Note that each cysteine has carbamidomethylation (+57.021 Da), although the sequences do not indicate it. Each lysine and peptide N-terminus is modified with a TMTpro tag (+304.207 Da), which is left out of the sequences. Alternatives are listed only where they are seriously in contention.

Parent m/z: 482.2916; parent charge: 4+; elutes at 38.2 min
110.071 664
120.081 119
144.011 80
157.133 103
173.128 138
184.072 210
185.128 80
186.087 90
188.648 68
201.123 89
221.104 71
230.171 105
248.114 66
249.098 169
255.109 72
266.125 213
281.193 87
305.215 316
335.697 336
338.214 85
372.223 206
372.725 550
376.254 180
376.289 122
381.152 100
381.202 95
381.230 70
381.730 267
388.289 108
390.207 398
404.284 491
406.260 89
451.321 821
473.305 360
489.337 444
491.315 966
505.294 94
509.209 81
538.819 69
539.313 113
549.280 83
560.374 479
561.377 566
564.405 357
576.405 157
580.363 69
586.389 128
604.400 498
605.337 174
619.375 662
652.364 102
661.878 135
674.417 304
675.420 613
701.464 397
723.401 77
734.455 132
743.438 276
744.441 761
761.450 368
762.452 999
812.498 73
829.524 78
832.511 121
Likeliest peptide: VSLLDQHQHLK (0.99)
Mods: only the fixed ones
Precursor error: +1.5 ppm
Explained intensity: 38%
Cleavages seen: 9 of 10
Protein match: Probable ATP-dependent RNA helicase DDX41 (DDX41, Q9UJV9)
Position in protein: 85-95
Termini: one end was not made by the enzyme
Explained peaks:
imm(H): 110.071
tag ion: 305.215
a1+: 376.289
DQH internal: 381.152
b1+: 404.284
y1+: 451.321
b2-H2O+: 473.305
b2+: 491.315
DQHQ internal: 509.209
y6-NH3++: 539.313
y2+: 564.405
a3+: 576.405
b3-H2O+: 586.389
b3+: 604.400
y7++: 605.337
y8++: 661.878
y3+: 701.464
y4-NH3+: 812.498
y4+: 829.524
b5+: 832.511

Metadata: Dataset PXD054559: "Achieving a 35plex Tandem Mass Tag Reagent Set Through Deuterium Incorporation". The origin of the sample is Homo sapiens. The sample: material: cells. Digest: trypsin. Fragmented using HCD.